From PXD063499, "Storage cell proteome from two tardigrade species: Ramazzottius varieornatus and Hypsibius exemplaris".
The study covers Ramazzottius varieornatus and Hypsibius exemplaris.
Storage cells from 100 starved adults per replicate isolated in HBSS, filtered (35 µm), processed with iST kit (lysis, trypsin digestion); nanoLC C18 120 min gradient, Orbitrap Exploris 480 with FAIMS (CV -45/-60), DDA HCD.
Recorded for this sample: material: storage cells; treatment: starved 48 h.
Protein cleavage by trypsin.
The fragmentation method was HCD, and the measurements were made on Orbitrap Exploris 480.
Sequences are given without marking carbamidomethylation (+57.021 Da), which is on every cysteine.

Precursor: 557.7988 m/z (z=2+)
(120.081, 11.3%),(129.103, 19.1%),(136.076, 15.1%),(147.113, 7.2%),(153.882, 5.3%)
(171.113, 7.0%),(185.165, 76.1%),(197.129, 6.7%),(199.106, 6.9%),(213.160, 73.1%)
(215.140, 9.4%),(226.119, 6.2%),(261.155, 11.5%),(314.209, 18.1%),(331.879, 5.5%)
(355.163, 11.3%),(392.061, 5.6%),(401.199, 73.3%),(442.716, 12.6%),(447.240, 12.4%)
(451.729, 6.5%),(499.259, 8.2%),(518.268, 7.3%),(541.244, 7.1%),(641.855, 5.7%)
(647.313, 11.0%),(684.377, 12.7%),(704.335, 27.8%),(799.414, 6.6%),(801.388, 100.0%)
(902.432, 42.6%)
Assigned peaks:
147.113  y(1)+
261.155  y(2)+
447.240  y(3)+
518.268  y(4)+
647.313  y(5)+
704.335  y(6)+
801.388  y(7)+
401.199  y(7)++
902.432  y(8)+
451.729  y(8)++
213.160  b(2)+
314.209  b(3)+
129.103  y(1)-H2O+
442.716  y(8)-H2O++
499.259  y(9)-H2O++
185.165  a(2)+
171.113  int(TP-CO)
197.129  int(LT-H2O)
199.106  int(TP)
215.140  int(LT)
355.163  int(PGEA)
541.244  int(PGEAW)
Possible identities:
#1 VLTPGEAWNK 99%
PTMs: none
Mass error: +1.1 ppm
Matched intensity: 88%
Cleavages seen: 8 of 9
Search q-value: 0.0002
Protein: Uncharacterized protein (RvY_13633-1, A0A1D1VQQ2)
Neutral mass: 1113.583 Da